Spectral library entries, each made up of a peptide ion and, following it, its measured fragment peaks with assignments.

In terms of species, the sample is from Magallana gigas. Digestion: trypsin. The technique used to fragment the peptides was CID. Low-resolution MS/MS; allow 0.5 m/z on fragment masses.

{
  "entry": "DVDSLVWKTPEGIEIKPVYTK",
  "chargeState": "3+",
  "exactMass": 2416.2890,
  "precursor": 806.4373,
  "peaks": {"480.5": 8,"512.2": [9, "b5-H2O+"],"530.2": [10, "b5+"],"574.6": [20, "y10++"],"607.4": [26, "y5+"],"608.4": [8, "y5+ M+1"],"629.3": [12, "b6+"],"630.4": [6, "b6+ M+1"],"687.7": [32, "y12++"],"697.1": [35, "y18+++"],"729.3": 12,"735.5": [41, "y6+"],"738.0": [38, "y13++"],"738.7": 27,"768.6": 22,"792.3": 5,"793.3": 16,"794.3": 11,"795.2": 7,"797.4": [9, "b7-H2O+"],"815.3": 6,"848.6": [14, "y7+"],"886.3": 13,"887.1": 5,"895.3": [100, "y15++"],"896.2": 17,"935.9": 8,"944.6": [30, "y16++"],"945.3": 46,"977.6": [14, "y8+"],"978.6": [10, "y8+ M+1"],"1001.4": [17, "y17++"],"1044.7": [14, "b9+ or y18++"],"1045.5": 12,"1071.9": 6,"1102.4": [23, "y19++"],"1103.2": 8,"1270.5": 8,"1373.8": [8, "y12+"],"1374.7": [8, "y12+ M+1"]}
}
Confidence in the match: 99%

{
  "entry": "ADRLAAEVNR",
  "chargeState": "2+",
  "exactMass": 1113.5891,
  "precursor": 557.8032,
  "peaks": {"343.3": [4, "b3+"],"388.3": [15, "y3+"],"436.0": 9,"456.4": [9, "b4+"],"465.1": [100, "y8++"],"469.5": 5,"478.4": 10,"483.3": 4,"484.1": 5,"492.8": 7,"513.5": 6,"518.3": 9,"525.5": 7,"527.4": [6, "b5+"],"530.7": 5,"535.7": 5,"539.6": 28,"540.5": 19,"541.5": 8,"545.5": 22,"546.4": 6,"548.1": 57,"549.2": 44,"550.0": 6,"588.4": [5, "y5+"],"591.4": 12,"596.5": 5,"617.8": 5,"659.5": [8, "y6+"],"696.7": 8,"703.1": 25,"704.1": 7,"705.4": 17,"706.2": 11,"727.4": [15, "b7+"],"728.5": [5, "b7+ M+1"],"772.4": [12, "y7+"],"783.5": 6,"898.5": 8,"940.5": [6, "b9+"]}
}
Confidence in the match: 99%

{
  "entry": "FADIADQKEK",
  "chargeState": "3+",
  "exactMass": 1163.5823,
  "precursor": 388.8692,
  "peaks": {"120.0": [11, "imm(F)"],"129.1": [4, "y1-H2O+"],"130.1": 3,"147.1": [4, "y1+"],"175.2": 12,"187.2": 9,"191.2": [11, "a2+"],"215.2": 5,"219.2": [9, "b2+"],"242.2": 5,"258.0": 21,"266.7": [16, "y4++"],"274.2": 2,"324.3": [3, "y5++"],"331.0": 3,"345.4": 2,"353.3": 6,"354.5": 3,"359.7": [5, "y6++"],"367.9": 2,"370.4": 16,"371.3": 15,"372.3": 3,"373.1": 2,"376.6": 3,"379.5": 32,"380.4": 3,"382.3": 5,"416.3": [9, "y7++"],"465.2": 5,"473.9": [100, "y8++"],"475.3": 3,"479.6": 3,"509.4": [41, "y9++"],"518.5": 3,"532.3": [6, "y4+"],"561.4": 20,"562.3": 5,"633.3": [6, "b6+"],"718.4": [3, "y6+"]}
}
Confidence in the match: 99%

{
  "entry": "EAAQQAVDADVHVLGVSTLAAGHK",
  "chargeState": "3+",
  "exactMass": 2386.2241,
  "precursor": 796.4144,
  "peaks": {"382.2": [5, "b4-H2O+"],"510.3": [10, "b5-H2O+"],"581.4": [32, "b6-H2O+"],"582.4": [10, "b6-H2O+ M+1"],"680.3": [12, "b7-H2O+ or y7-NH3+"],"695.0": [10, "y14++"],"695.6": 7,"698.4": [7, "b7+"],"700.6": 23,"706.4": [9, "y21+++"],"724.5": [7, "b14++"],"730.1": [21, "y22+++"],"752.6": [10, "y15++"],"753.2": 8,"758.5": 6,"778.9": 12,"784.1": 5,"784.7": 27,"785.4": [25, "a8+"],"787.0": 5,"787.9": [12, "y16++"],"836.7": 5,"845.6": [61, "y17++"],"846.2": [55, "b17++"],"879.0": 7,"879.6": 8,"895.1": [55, "y18++"],"895.7": 49,"930.9": [100, "y19++"],"931.7": 11,"940.5": [12, "y10+"],"941.6": [5, "y10+ M+1"],"986.0": 19,"986.7": 18,"994.6": [22, "y20++"],"995.3": 32,"1022.9": 4,"1050.8": 6,"1053.5": [6, "y11+"],"1059.0": [7, "y21++"]}
}
Confidence in the match: 99%

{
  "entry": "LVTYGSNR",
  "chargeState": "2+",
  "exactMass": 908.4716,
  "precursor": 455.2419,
  "peaks": {"175.1": 1,"185.2": [8, "a2+"],"213.1": [12, "b2+"],"233.2": 1,"261.3": 2,"262.2": 1,"314.3": [4, "b3+"],"340.3": 2,"349.3": [7, "y6++"],"376.3": 2,"393.4": 1,"409.1": 1,"423.1": 2,"427.7": 2,"431.4": 1,"432.8": 2,"433.4": [17, "y4+"],"436.4": 3,"437.6": 6,"438.8": 4,"442.7": 1,"443.5": 1,"446.3": [100, "p-H2O++"],"446.9": 4,"448.7": 2,"477.2": 2,"510.0": 1,"545.6": 4,"559.4": 2,"581.1": 19,"596.4": [12, "y5+"],"646.5": 3,"647.5": 4,"648.5": 1,"697.4": [77, "y6+"],"698.4": [1, "y6+ M+1"]}
}
Confidence in the match: 99%

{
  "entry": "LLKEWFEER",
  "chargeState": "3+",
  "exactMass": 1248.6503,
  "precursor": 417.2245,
  "peaks": {"175.2": [2, "y1+"],"199.2": [8, "a2+"],"227.0": 6,"251.3": 2,"288.2": 2,"290.7": [2, "y4++"],"304.2": [8, "y2+"],"319.3": 36,"321.7": 3,"335.8": [2, "b5++"],"367.0": 3,"367.9": 6,"382.4": 1,"387.1": 4,"395.2": 28,"396.3": 6,"399.4": 2,"400.4": [2, "b6-H2O++"],"404.8": 16,"406.1": 2,"407.6": 2,"408.3": 2,"409.4": [9, "b6++"],"410.1": 2,"433.3": [20, "y3+"],"459.9": 2,"473.7": 2,"494.4": 8,"500.4": 2,"503.5": [9, "y7-H2O++"],"512.4": [100, "y7++"],"518.5": 2,"545.2": 2,"559.7": 5,"568.9": [40, "y8++"],"580.3": [3, "y4+"],"637.5": 1,"670.6": 2,"766.5": [1, "y5+"],"895.6": 2}
}
Confidence in the match: 99%